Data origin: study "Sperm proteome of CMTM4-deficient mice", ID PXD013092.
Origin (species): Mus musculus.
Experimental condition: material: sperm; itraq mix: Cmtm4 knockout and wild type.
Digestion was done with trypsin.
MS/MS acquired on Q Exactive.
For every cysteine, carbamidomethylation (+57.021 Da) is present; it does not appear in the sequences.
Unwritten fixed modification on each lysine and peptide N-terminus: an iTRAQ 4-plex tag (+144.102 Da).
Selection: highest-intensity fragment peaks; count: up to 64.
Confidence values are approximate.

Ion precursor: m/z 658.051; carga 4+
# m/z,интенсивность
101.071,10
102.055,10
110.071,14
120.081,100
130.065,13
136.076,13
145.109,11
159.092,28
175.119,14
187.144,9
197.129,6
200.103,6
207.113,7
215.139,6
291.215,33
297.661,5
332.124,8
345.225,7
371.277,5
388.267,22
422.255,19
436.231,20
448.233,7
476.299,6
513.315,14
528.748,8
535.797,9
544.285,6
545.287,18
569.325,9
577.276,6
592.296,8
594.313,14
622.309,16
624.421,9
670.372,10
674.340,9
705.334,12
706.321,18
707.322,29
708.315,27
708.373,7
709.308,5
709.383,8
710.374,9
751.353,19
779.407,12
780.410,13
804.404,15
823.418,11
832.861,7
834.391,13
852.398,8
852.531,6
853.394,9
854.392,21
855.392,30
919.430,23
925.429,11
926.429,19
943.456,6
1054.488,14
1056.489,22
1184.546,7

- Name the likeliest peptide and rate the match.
  SFGWETLDSFMQHDVQELCR [confident, 99%]

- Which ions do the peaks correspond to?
  175.12 y(1) | 448.23 y(3) | 577.28 y(4) | 705.33 y(5) | 804.40 y(6) | 919.43 y(7) | 1056.49 y(8) | 528.75 y(8)^2+ | 1184.55 y(9) | 832.86 y(13)^2+ | 436.23 b(3) | 622.31 b(4) | 751.35 b(5) | 852.40 b(6) | 834.39 b(6)-H2O | 594.31 a(4) | 101.07 imm Q | 102.06 imm E | 110.07 imm H | 120.08 imm F | 159.09 imm W | 145.11 intact tag